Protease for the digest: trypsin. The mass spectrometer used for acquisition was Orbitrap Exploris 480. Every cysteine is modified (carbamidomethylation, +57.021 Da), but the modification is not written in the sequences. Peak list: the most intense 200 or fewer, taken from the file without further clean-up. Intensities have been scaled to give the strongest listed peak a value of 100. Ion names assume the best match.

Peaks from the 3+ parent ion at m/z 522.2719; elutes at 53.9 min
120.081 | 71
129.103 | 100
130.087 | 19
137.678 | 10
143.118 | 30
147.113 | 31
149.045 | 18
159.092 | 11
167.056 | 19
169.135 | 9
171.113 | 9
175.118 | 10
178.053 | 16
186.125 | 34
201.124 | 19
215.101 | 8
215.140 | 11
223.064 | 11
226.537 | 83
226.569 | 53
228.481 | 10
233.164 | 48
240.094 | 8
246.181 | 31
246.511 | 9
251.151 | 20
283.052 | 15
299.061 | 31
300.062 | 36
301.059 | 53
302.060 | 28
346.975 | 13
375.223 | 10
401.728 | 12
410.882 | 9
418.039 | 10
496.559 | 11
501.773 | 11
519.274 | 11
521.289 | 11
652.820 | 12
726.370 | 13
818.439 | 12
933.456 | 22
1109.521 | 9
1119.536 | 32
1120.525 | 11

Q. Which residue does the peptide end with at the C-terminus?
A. Lysine [K].

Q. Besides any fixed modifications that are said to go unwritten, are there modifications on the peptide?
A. None.

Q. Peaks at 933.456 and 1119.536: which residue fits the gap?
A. Observed 186.080, residue mass 186.079, matched to tryptophan (W).

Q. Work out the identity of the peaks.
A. imm F 120.081, y1-H2O 129.103, y1-NH3 130.087, y1 147.113, imm W 159.092, a2 233.164, y2 246.181, y3 375.223, int. FGKW 519.274, y11²⁺ 652.820, y12²⁺ 726.370, y7 818.439, y8 933.456, y9 1119.536

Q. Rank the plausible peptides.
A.
- LFGKWDTQDVEVK, probability 99%

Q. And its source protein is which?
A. Small ribosomal subunit protein uS7 domain-containing protein (FOMPIDRAFT_1022768, S8ECD5, Fomitopsis schrenkii), residues 20 to 32.